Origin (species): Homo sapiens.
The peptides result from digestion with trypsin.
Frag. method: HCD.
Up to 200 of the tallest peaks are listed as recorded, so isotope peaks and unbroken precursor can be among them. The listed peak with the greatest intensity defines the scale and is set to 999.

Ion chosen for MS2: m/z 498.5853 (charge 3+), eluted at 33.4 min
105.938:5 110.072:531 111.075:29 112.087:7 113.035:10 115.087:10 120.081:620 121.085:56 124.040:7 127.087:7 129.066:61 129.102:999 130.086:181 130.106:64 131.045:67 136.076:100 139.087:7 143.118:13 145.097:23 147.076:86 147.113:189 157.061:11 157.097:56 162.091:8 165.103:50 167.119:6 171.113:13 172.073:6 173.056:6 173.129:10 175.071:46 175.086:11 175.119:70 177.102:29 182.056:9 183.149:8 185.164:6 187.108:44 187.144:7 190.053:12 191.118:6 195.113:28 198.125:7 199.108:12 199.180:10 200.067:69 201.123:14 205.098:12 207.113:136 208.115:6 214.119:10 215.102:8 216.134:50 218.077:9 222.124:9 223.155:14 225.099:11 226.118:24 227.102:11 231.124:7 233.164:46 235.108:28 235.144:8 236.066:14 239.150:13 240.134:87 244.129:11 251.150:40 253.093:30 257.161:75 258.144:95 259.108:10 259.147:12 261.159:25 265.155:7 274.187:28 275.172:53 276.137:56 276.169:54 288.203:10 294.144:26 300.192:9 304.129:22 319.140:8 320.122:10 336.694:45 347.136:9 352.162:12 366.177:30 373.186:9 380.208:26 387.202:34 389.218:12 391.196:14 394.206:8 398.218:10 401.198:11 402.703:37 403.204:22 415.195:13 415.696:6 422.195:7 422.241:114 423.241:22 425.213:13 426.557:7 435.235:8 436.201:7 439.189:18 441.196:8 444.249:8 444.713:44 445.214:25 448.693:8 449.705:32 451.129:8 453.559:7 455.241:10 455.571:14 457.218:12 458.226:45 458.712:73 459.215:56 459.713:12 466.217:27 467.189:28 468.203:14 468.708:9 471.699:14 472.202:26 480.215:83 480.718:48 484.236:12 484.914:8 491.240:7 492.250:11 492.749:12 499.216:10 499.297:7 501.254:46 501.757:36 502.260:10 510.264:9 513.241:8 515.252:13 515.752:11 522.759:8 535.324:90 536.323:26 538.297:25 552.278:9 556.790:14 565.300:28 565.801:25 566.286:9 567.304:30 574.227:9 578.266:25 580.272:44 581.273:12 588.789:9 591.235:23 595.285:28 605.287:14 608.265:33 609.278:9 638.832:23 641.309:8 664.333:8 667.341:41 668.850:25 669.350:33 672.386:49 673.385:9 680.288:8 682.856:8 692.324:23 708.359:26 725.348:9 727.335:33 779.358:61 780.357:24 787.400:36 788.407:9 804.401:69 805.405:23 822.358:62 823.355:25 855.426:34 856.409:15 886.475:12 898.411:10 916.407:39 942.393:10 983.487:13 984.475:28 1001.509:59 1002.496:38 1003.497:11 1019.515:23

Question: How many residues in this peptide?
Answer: Its length is 12 residues.

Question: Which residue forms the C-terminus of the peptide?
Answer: Lysine [K].

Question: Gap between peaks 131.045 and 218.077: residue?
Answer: Observed 87.032, residue mass 87.032, matched to serine (S).

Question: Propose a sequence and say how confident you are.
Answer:
- [+43.0058]-SSFKDVDHLFQK (very high)

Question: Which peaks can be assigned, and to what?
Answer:
147.113  y1
275.172  y2
422.241  y3
535.324  y4
672.386  y5
336.694  y5 2+
787.400  y6
394.206  y6 2+
886.475  y7
1001.509  y8
501.254  y8 2+
565.300  y9 2+
638.832  y10 2+
455.241  y11 3+
131.045  b1
218.077  b2
608.265  b5
822.358  b7
480.215  b8 2+
129.102  y1-H2O
130.086  y1-NH3
257.161  y2-H2O
258.144  y2-NH3
435.235  y7-NH3 2+
983.487  y8-H2O
984.475  y8-NH3
492.250  y8-H2O 2+
492.749  y8-NH3 2+
556.790  y9-NH3 2+
200.067  b2-H2O
347.136  b3-H2O
591.235  b5-NH3
942.393  b8-NH3
471.699  b8-NH3 2+
580.272  a5
187.108  internal DV-CO
207.113  internal SF-CO
215.102  internal DV
216.134  internal KD-CO
223.155  internal HL-CO
225.099  internal DH-CO
233.164  internal LF-CO
235.108  internal SF
244.129  internal KD
251.150  internal HL
253.093  internal DH
261.159  internal LF
276.169  internal FK
352.162  internal VDH
366.177  internal DHL
389.218  internal LFQ
391.196  internal FKD
398.218  internal HLF
458.226  internal KDVD
467.189  internal DVDH
513.241  internal DHLF
110.072  immonium H
120.081  immonium F
111.075  immonium H M+1
121.085  immonium F M+1
130.106  y1-H2O M+1
208.115  internal SF-CO M+1
259.147  y2-NH3 M+1
423.241  y3 M+1
455.571  y11 3+ M+1
480.718  b8 2+ M+1
501.757  y8 2+ M+1
502.260  y8 2+ M+2
536.323  y4 M+1
565.801  y9 2+ M+1
581.273  a5 M+1
673.385  y5 M+1
788.407  y6 M+1
823.355  b7 M+1